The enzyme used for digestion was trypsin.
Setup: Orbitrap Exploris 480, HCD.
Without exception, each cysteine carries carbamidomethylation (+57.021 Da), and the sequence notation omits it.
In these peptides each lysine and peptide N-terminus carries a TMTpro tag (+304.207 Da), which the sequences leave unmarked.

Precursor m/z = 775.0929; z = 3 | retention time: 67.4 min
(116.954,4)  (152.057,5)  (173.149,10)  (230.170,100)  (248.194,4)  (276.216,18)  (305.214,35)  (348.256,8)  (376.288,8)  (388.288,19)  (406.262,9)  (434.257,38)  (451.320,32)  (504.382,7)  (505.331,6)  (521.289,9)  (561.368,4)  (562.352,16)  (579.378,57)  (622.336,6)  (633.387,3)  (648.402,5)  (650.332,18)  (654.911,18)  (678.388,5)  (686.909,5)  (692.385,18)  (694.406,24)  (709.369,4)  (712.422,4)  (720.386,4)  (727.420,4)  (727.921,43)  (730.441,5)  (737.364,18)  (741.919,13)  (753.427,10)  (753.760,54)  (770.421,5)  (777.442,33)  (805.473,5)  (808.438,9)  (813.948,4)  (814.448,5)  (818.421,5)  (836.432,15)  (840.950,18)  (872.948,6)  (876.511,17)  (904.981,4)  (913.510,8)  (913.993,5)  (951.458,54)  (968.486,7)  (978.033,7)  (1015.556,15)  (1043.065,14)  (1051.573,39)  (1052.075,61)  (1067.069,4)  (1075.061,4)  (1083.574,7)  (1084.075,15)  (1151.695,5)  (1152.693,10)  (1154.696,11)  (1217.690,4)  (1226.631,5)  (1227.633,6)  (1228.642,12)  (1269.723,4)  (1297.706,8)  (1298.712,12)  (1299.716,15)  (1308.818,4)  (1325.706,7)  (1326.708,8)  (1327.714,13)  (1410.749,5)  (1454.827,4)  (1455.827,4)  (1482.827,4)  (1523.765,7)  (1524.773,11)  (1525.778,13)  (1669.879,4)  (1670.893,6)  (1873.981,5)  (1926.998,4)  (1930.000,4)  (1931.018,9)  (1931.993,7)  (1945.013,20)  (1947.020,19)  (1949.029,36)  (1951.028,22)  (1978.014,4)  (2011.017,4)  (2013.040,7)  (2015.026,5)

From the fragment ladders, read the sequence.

Precursor neutral mass is 2322.257 Da (m/z 775.0929, charge state 3+).

y ions, from the C-terminus, starting at water plus a proton (19.018):
y1 451.320: +432.302 = K(+304.21)
y2 579.378: +128.058 = Q
y3 694.406: +115.028 = D
How far from the last y ion to MH+? 1628.86 = a stretch that the mass alone does not identify

We read the b series from the N-terminus, starting from a proton (1.007):
b1 434.257: +433.250 = E with the terminal +304.21
b2 521.289: +87.032 = S
b3 650.332: +129.043 = E
b4 737.364: +87.032 = S
b5 836.432: +99.068 = V
b6 951.458: +115.026 = D
b8 1482.827: +531.369 = a gap that fits K(+304.21) + V (order open)

Joining the ladders at b 1482.827 and y 694.406: 147.04 = M(+15.99)

Result: ESESVD[gap 531.369]M[Oxidation]DQK, incomplete where a mass is shown.

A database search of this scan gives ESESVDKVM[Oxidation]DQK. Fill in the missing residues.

Gap 531.369 -> K[TMTpro]V (531.371)
The peptide's calculated mass is 2322.256 Da.

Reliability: almost certain
Fragment matches: 305.214 whole tag, 406.262 a(1), 434.257 b(1), 451.320 y(1), 521.289 b(2), 561.368 y(2)-H2O, 562.352 y(2)-NH3, 579.378 y(2), 622.336 a(3), 650.332 b(3), 654.911 y(6)-CH4SO++, 686.909 y(6)++, 692.385 b(7)++, 694.406 y(3), 709.369 a(4), 737.364 b(4), 741.919 b(8)++, 753.760 precursor-CH4SO+++, 777.442 y(4)-CH4SO, 808.438 a(5), 818.421 b(5)-H2O, 836.432 b(5), 872.948 b(10)++, 876.511 y(5)-CH4SO, 951.458 b(6), 1308.818 y(6)-CH4SO, 1454.827 a(8), 1455.827 a(8) isotope, 1482.827 b(8)